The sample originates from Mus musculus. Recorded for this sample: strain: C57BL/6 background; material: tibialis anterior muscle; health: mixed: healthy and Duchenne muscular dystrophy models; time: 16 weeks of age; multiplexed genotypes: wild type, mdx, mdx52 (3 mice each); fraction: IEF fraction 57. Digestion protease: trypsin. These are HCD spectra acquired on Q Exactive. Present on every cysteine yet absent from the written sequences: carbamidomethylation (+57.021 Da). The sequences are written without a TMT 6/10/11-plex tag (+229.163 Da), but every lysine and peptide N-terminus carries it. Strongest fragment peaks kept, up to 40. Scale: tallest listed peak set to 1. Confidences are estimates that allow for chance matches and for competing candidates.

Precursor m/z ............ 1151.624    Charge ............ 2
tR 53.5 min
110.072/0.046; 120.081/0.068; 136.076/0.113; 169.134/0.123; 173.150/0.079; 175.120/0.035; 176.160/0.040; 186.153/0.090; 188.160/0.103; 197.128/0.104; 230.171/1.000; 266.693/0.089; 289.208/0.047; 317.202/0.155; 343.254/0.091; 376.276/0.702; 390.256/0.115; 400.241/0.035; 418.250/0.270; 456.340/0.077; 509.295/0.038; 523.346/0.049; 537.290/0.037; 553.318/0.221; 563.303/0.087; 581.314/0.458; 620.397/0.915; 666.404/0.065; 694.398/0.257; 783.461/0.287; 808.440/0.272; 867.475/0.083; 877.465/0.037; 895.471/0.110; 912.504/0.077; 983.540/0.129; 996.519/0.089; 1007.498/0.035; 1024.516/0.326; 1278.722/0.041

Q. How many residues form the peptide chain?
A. Peptide length = 16 residues.

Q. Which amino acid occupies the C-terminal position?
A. Residue: lysine (K).

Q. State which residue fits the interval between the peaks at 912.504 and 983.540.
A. Measured gap 71.036 versus residue mass 71.037: a match to alanine (A).

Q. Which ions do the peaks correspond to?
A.
imm F: 120.08
imm Y: 136.08
int PV-CO: 169.13
int PV: 197.13
cleaved tag: 230.17
a(1): 289.21
b(1): 317.20
y(1): 376.28
a(2): 390.26
b(2)-H2O: 400.24
b(2): 418.25
y(2): 523.35
a(3): 553.32
b(3)-H2O: 563.30
b(3): 581.31
y(3): 620.40
a(4): 666.40
b(4): 694.40
y(4): 783.46
b(5): 808.44
a(6): 867.48
b(6)-H2O: 877.47
b(6): 895.47
y(5): 912.50
y(6): 983.54
a(7): 996.52
b(7)-NH3: 1007.50
b(7): 1024.52
y(9): 1278.72

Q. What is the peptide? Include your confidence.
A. {"STYLNSEPVVAQ(+0.98)YPFK": "99%"}

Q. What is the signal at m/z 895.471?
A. Ion: b(6). m/z: 895.471. Corresponds to the first 6 residues (STYLNS), charge 1+.

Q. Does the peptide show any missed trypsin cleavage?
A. No site was missed.